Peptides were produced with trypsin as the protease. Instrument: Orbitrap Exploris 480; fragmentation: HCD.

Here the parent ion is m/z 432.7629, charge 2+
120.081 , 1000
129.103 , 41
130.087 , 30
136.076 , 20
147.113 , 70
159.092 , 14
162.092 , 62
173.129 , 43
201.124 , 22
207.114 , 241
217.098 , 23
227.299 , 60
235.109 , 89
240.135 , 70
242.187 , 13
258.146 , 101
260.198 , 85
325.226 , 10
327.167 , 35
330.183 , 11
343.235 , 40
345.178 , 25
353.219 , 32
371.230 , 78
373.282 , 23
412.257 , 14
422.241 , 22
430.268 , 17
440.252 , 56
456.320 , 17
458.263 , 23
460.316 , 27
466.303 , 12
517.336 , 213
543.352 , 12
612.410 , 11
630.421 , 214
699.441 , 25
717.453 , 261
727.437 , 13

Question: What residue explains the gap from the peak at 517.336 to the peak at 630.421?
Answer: Difference 113.085, in line with leucine or isoleucine (L/I) (residue mass 113.084).

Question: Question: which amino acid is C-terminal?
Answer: Lysine, i.e. K.

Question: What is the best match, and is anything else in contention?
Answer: FSIGSLIK [very strong, 99%]

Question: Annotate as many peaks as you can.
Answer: 120.081 = immonium F, 129.103 = y1-H2O, 130.087 = y1-NH3, 147.113 = y1, 173.129 = int SI-CO, 201.124 = int SI, 207.114 = a2, 217.098 = b2-H2O, 235.109 = b2, 240.135 = int SIG-H2O, 242.187 = y2-H2O, 258.146 = int SIG, 260.198 = y2, 330.183 = b3-H2O, 345.178 = int SIGS, 371.230 = int IGSL, 373.282 = y3, 460.316 = y4, 517.336 = y5, 612.410 = y6-H2O, 630.421 = y6, 699.441 = y7-H2O, 717.453 = y7

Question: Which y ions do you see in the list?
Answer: y1, y2, y3, y4, y5, y6 and y7.

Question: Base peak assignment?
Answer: m/z 120.081 is assigned as immonium F, that is, the immonium ion of phenylalanine.

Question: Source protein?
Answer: rRNA biogenesis protein RRP5 (RRP5, F4J8K6), residues 863 to 870; it is shared, with other genes numbering 4.